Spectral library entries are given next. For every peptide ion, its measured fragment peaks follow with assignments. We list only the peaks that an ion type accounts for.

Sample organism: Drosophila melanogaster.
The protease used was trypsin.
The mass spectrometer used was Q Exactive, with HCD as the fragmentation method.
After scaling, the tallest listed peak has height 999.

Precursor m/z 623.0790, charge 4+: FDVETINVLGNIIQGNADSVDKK
172.072 308 internal GN
186.124 165 internal NV-CO
187.108 79 y3-NH3++
200.139 138 internal IN-CO
214.118 90 internal NV
228.134 152 internal IN
229.118 97 internal VE
235.108 115 a2
242.150 85 internal IQ
263.102 275 b2
275.207 316 y2
285.156 769 internal LGN
312.154 90 internal VET-H2O
329.180 65 internal TIN
330.166 100 internal VET
362.170 149 b3
390.235 156 y3
398.239 217 internal LGNI
491.213 160 b4
522.259 113 y10-H2O++
522.753 198 y10-NH3++
531.264 105 y10++
574.250 299 b5-H2O
576.336 285 y5
587.807 258 y11++
592.261 266 b5
644.351 93 y12++
687.336 185 b6-H2O
691.363 152 y6
701.369 65 y13++
705.343 122 b6
721.365 86 y14-NH3++
729.880 459 y14++
762.395 118 y7
786.424 290 y15++
801.376 132 b7-H2O
819.386 220 b7
876.441 148 y8
916.435 88 y9-NH3
918.456 172 b8
933.463 999 y9
1043.512 145 y10-H2O
1044.497 571 y10-NH3
1061.522 527 y10
1157.576 77 y11-NH3
1174.606 546 y11
1458.759 66 y14
Match confidence: very high

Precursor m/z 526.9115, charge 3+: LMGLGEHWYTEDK
110.071 517 imm. H
129.102 622 y1-H2O
130.086 453 y1-NH3
136.076 404 imm. Y
147.113 700 y1
159.091 426 imm. W
217.136 999 a2
228.134 171 internal GLG
262.139 808 y2
373.172 236 y3-H2O
391.182 163 y3
462.717 293 b8++
489.717 358 y7++
492.230 370 y4
510.210 166 internal GEHW
582.750 291 y9++
639.293 208 y10++
655.291 460 y5
667.803 429 y11++
733.327 186 y12++
841.369 592 y6
978.433 279 y7
1164.496 263 y9
Match confidence: very high

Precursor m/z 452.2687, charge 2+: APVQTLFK
70.066 999 imm. P
72.081 180 imm. V
74.061 20 imm. T
84.045 36 imm. Q-NH3
84.081 143 imm. K-NH3
86.097 107 imm. L/I
101.071 41 imm. Q
120.081 157 imm. F
129.102 194 y1-H2O
130.086 155 y1-NH3
141.102 356 a2
147.113 227 y1
169.097 223 b2
169.133 427 internal PV-CO
187.144 24 internal TL-CO
197.128 144 internal PV
212.103 29 internal QT-H2O
215.139 24 internal TL
228.134 55 internal VQ
230.113 58 internal QT
268.165 19 b3
276.171 42 y2-H2O
294.181 208 y2
311.172 40 internal VQT-H2O
325.186 155 internal PVQ
329.181 53 internal VQT
343.197 47 internal QTL
396.221 24 b4
407.266 65 y3
416.749 415 y7++
426.234 61 internal PVQT
442.266 17 internal VQTL
508.312 117 y4
539.317 21 internal PVQTL
618.358 56 y5-H2O
619.349 105 y5-NH3
636.371 173 y5
735.439 191 y6
832.489 22 y7
Match confidence: very high

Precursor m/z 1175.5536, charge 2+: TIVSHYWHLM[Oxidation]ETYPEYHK
187.144 278 a2
215.139 255 b2
225.098 120 internal SH
227.103 130 internal PE
266.161 310 y2-H2O
273.134 144 internal HY-CO
284.171 522 y2
301.129 376 internal HY
388.163 102 internal SHY
390.166 201 internal YPE
447.235 356 y3
487.210 128 internal HYW
510.303 211 a5
520.287 269 b5-H2O
527.223 133 internal PEYH
538.297 277 b5
655.328 90 y5-H2O
673.330 999 y5
683.347 116 b6-H2O
701.362 571 b6
748.854 81 b12-H2O++
836.391 174 y6
859.446 110 a7
887.441 298 b7
937.443 145 y7
996.507 146 a8
1024.498 305 b8
1066.480 118 y8
1109.584 80 a9
1137.581 227 b9
1143.555 370 p-CH4SO++
1149.523 219 y9-CH4SO
1167.042 95 p-NH3++
1213.536 97 y9
1220.620 103 b10-CH4SO
1262.605 201 y10-CH4SO
1326.600 98 y10
1349.655 82 b11-CH4SO
1399.665 291 y11-CH4SO
1413.674 115 b11
1463.663 149 y11
1585.752 339 y12-CH4SO
1649.760 231 y12
1677.785 96 b13
1678.774 108 b13 13C
1748.802 159 y13-CH4SO
1812.810 96 y13
Match confidence: very high